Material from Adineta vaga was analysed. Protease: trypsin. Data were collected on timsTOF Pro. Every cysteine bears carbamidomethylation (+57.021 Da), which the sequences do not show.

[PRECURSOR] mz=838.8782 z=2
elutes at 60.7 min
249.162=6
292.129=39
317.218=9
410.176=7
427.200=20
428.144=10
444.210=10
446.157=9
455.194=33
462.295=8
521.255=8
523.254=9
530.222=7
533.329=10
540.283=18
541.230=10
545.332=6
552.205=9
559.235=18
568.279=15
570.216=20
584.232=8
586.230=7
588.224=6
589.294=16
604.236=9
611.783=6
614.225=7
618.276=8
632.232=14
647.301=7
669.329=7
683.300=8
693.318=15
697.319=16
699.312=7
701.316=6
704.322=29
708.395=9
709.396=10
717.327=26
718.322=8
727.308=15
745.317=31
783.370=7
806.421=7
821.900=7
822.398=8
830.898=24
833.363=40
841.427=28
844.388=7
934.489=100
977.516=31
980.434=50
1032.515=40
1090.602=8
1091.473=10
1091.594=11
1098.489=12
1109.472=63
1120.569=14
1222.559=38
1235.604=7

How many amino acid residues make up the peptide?
A total of 14 residues.

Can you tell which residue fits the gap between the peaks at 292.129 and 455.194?
Taking the difference yields 163.065, in agreement with tyrosine (Y), residue mass 163.063.

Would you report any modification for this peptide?
No, none.

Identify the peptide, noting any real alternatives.
GYAYIEFEDEDVAR
Certainty: very strong

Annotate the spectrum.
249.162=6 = ?
292.129=39 = b3
317.218=9 = ?
410.176=7 = ?
427.200=20 = a4
428.144=10 = ?
444.210=10 = ?
446.157=9 = ?
455.194=33 = b4
462.295=8 = ?
521.255=8 = ?
523.254=9 = ?
530.222=7 = ?
533.329=10 = ?
540.283=18 = a5
541.230=10 = ?
545.332=6 = ?
552.205=9 = ?
559.235=18 = ?
568.279=15 = b5
570.216=20 = ?
584.232=8 = ?
586.230=7 = ?
588.224=6 = ?
589.294=16 = y5
604.236=9 = ?
611.783=6 = y10++
614.225=7 = ?
618.276=8 = ?
632.232=14 = ?
647.301=7 = ?
669.329=7 = a6
683.300=8 = ?
693.318=15 = y11++
697.319=16 = b6
699.312=7 = ?
701.316=6 = ?
704.322=29 = y6
708.395=9 = ?
709.396=10 = ?
717.327=26 = ?
718.322=8 = ?
727.308=15 = ?
745.317=31 = ?
783.370=7 = ?
806.421=7 = ?
821.900=7 = ?
822.398=8 = ?
830.898=24 = ?
833.363=40 = y7
841.427=28 = ?
844.388=7 = b7
934.489=100 = ?
977.516=31 = ?
980.434=50 = y8
1032.515=40 = ?
1090.602=8 = ?
1091.473=10 = y9-H2O
1091.594=11 = ?
1098.489=12 = ?
1109.472=63 = y9
1120.569=14 = ?
1222.559=38 = y10
1235.604=7 = ?